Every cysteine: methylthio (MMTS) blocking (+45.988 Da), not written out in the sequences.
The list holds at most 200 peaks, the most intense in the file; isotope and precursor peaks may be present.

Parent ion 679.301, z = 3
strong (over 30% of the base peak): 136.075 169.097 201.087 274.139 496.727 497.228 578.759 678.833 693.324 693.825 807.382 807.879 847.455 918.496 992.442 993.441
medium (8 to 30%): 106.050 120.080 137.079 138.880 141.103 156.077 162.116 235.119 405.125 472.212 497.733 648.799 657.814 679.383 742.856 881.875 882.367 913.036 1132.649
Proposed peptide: HPHDIIDDINSGAVECPAS 90%
Mods: only the fixed ones; Chemical formula: C84H130N24O31S2; Share of listed intensity explained: 35%; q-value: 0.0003; From protein: Large ribosomal subunit protein uL11 (RPL12, P30050); Species: Homo sapiens; Observed mass: 2034.881 Da
Explained peaks: 106.050: y1, 235.119: b2, 274.139: y3, 405.125: y4-H2O, 472.212: b8 2+, 648.799: b12-H2O 2+, 657.814: b12 2+, 693.324: b13 2+, 693.825: b13 2+ 13C, 742.856: b14 2+, 807.382: b15 2+, 807.879: b15 2+ 13C, 881.875: b16 2+

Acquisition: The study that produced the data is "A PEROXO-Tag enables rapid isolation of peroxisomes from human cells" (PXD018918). The sample comes from Homo sapiens. Experimental condition: strain: HEK293T; material: whole-cell lysate; extract: none (whole-cell digest); pool: Control-PEROXO and HA-PEROXO cells combined, high pH fractionated. Peptides were generated by digestion with trypsin. The mass spectrometer used for acquisition was Q Exactive HF-X.